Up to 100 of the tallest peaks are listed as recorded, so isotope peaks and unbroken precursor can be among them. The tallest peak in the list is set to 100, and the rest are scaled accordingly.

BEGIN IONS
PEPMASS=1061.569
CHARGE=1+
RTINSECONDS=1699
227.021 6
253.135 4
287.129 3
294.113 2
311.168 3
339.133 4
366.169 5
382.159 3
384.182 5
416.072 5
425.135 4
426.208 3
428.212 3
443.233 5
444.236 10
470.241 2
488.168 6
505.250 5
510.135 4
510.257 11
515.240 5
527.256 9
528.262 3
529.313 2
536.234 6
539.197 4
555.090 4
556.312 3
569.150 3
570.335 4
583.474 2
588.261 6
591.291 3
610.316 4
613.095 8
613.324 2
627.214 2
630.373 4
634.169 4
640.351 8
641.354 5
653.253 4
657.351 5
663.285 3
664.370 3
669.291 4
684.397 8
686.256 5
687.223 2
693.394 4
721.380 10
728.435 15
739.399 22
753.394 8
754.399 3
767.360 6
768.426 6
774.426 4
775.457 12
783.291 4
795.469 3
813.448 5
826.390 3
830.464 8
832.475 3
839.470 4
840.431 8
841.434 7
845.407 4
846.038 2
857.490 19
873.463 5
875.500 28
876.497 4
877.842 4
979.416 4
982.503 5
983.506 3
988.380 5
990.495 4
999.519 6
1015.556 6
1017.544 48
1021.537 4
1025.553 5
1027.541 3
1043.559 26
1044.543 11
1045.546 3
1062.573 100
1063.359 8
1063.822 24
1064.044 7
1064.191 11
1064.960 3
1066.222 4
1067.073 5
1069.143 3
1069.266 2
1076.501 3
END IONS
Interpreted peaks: 775.457 is y6 | 990.495 is y8 +TN | 287.129 is b3 +ATN | 443.233 is b4 +R | 556.312 is b5 +I | 657.351 is b6 +T | 857.490 is b8 +VT | 426.208 is b4-NH3 | 640.351 is b6-NH3 | 739.399 is b7-NH3 | 839.470 is b8-H2O | 840.431 is b8-NH3 | 1043.559 is prec-H2O | 1044.543 is prec-NH3 | 641.354 is b6-NH3+i | 841.434 is b8-NH3+i | 1045.546 is prec-NH3+i
Leading candidate: ATNRITVTW
Confidence in the match: firm
PTMs: none; Chemical formula: C47H76N14O14; Organism: Homo sapiens

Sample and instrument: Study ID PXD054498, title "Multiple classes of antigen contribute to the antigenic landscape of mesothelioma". Species: Homo sapiens. Recorded for this sample: material: pleural effusion cells; clinical group: epithelioid malignant pleural mesothelioma; extract: HLA class I peptides (W6/32 immunoprecipitation). No protease digestion was performed before the peptides were measured. Measurements were performed with Bruker Daltonics timsTOF series as the instrument.